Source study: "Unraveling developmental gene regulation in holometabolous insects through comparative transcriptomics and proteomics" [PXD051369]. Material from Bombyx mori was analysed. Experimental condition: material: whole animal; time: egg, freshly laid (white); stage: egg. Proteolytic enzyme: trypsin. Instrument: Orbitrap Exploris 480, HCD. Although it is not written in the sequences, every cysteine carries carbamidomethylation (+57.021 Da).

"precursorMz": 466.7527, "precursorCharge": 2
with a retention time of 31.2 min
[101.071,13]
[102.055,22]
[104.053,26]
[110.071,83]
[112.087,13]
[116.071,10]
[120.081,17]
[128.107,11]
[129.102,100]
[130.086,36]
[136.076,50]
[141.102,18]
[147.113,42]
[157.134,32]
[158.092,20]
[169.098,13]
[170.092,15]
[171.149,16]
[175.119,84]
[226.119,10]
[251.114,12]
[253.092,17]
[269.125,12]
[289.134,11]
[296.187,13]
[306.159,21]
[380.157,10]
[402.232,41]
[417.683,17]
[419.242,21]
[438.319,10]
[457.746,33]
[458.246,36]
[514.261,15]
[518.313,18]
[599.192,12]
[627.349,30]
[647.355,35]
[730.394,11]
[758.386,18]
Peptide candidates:
1) EREVIMR [firm, 99%]
Modified residues: none
Elemental formula: C38H69N13O12S
Theoretical neutral mass: 931.4909 Da
Error: -0.1 ppm
Explained intensity: 46%
Backbone bonds with an ion: 6 of 6
Taxon: Bombyx mori
Neutral mass: 931.491 Da
Order taken from the database: none
Annotated peaks: a1 102.055; imm(M) 104.053; imm(R-NH3) 112.087; y1-NH3 158.092; y1 175.119; b2-NH3 269.125; y2-NH3 289.134; y2 306.159; y6++ 402.232; y3 419.242; prec-H2O++ 457.746; prec-H2O++ 13C 458.246; b4 514.261; y4 518.313; b5 627.349; y5 647.355; a6 730.394; b6 758.386